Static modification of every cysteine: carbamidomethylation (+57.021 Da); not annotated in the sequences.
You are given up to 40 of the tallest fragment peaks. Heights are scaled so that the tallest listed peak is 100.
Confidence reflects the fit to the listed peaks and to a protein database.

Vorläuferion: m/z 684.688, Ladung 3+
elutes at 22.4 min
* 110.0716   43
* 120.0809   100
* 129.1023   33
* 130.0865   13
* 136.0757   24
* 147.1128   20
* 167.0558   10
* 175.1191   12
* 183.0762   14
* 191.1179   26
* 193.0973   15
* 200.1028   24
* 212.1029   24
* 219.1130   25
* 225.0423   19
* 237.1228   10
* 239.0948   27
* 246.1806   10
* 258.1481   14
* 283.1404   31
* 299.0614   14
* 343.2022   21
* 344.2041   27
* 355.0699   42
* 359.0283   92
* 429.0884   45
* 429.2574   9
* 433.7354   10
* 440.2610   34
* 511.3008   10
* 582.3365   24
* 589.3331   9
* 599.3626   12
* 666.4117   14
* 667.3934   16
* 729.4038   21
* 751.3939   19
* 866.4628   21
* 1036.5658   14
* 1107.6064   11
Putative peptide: FANPNAATSAAGIHFAAPPAR
Reliability: 0.99
Calculated monoisotopic mass: 2051.0337 Da; Intensity explained: 43%; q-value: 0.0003
Peak annotations: 110.0716 -> H immonium, 120.0809 -> F immonium, 175.1191 -> y1, 191.1179 -> a2, 200.1028 -> int AAG, 219.1130 -> b2, 283.1404 -> int ANP, 433.7354 -> y8^2+, 440.2610 -> y4, 511.3008 -> y5, 582.3365 -> y6, 729.4038 -> y7, 866.4628 -> y8, 1036.5658 -> y10, 1107.6064 -> y11

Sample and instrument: enzyme=trypsin. Fragment spectra were generated by HCD and measured on Q Exactive.